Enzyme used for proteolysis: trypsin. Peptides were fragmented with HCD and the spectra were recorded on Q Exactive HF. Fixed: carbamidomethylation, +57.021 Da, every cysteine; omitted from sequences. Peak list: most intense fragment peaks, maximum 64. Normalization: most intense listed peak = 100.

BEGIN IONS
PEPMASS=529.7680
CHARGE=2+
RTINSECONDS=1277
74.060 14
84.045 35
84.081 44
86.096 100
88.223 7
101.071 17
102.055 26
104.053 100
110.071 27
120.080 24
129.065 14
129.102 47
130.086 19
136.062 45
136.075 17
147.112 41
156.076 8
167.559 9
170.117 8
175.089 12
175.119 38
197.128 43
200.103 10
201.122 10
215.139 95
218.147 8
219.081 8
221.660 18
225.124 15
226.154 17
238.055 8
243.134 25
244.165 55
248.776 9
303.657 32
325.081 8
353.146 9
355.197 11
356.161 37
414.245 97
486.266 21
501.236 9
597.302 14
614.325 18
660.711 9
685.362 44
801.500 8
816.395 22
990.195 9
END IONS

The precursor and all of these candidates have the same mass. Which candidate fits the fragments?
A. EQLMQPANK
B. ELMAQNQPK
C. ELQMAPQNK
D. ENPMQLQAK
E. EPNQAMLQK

ELMAQNQPK, choice B.

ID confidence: 99%
Fragment annotation: {"84.045": "imm(E-H2O)", "84.081": "imm(K-NH3)", "86.096": "imm(L/I)", "101.071": "imm(Q)", "102.055": "a1", "104.053": "imm(M)", "129.102": "y1-H2O", "130.086": "y1-NH3", "147.112": "y1", "200.103": "internal-AQ", "215.139": "a2", "225.124": "b2-H2O", "226.154": "y2-H2O", "243.134": "b2", "244.165": "y2", "355.197": "y3-NH3", "356.161": "b3-H2O", "486.266": "y4", "597.302": "y5-NH3", "614.325": "y5", "685.362": "y6", "816.395": "y7"}